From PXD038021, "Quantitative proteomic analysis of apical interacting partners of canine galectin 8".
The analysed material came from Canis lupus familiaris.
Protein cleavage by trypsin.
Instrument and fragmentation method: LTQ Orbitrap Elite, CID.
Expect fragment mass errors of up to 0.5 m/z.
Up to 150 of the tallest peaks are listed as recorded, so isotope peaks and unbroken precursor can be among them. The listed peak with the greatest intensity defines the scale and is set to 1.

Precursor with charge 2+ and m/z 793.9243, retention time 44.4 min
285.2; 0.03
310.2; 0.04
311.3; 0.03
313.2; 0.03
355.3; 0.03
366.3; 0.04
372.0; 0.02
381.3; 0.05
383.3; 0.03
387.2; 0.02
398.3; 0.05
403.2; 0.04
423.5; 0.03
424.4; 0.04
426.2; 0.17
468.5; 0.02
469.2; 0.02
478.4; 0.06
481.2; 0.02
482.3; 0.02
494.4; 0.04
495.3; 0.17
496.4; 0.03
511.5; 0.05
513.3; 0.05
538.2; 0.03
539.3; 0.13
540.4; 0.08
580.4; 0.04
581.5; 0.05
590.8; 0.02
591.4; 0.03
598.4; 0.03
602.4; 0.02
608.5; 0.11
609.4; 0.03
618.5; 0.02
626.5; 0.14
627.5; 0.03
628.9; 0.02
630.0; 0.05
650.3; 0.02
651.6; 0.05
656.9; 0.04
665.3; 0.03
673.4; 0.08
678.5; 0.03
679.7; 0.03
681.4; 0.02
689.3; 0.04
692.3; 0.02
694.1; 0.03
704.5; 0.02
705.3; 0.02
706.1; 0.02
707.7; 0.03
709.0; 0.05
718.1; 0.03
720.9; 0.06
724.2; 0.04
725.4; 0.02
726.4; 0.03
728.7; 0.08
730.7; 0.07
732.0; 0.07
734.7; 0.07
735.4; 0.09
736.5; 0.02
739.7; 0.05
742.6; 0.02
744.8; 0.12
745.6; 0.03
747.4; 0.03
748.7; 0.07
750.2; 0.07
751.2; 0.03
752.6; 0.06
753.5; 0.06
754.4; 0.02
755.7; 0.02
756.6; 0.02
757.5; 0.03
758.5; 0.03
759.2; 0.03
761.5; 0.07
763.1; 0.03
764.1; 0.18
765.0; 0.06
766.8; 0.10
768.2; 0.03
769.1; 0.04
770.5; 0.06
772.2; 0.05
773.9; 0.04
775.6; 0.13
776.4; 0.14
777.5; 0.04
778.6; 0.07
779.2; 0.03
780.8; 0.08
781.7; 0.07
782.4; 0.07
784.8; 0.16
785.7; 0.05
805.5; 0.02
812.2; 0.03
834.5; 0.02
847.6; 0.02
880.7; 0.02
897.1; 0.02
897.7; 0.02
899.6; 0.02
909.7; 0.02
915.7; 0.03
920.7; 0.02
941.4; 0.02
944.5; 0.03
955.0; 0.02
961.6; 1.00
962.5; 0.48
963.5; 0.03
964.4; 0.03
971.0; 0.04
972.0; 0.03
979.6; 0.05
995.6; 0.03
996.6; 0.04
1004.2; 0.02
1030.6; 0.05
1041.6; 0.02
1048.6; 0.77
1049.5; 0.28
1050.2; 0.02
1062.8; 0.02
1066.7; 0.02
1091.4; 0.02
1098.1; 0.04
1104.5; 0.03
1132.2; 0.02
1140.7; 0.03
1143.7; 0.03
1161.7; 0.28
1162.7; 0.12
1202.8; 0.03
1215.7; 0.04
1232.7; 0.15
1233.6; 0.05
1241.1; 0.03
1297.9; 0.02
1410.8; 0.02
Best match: LGALALSPEGSTSLDR, 0.99
Molecular formula: C67H115N19O25
Backbone bonds with an ion: 8 of 15
Protein match: Cadherin-16 (CDH16, A0A8C0RH91)
Location: 186-201
Neutral mass: 1585.834 Da
Stretches of unproven order: L1-L4, P8-E9, T12-S13, L14-R16
Assignments: [(403.2, "y3"), (591.4, "y5"), (678.5, "y6"), (735.4, "y7"), (961.6, "y9"), (1048.6, "y10"), (1161.7, "y11"), (1232.7, "y12"), (355.3, "b4"), (426.2, "b5"), (539.3, "b6"), (626.5, "b7"), (996.6, "b11"), (944.5, "y9-NH3"), (608.5, "b7-H2O"), (834.5, "b9-H2O"), (398.3, "a5"), (511.5, "a6"), (598.4, "a7"), (784.8, "parent-H2O(2+)"), (609.4, "b7-H2O iso1"), (627.5, "b7 iso1"), (736.5, "y7 iso1"), (962.5, "y9 iso1"), (1049.5, "y10 iso1"), (1162.7, "y11 iso1"), (1233.6, "y12 iso1")]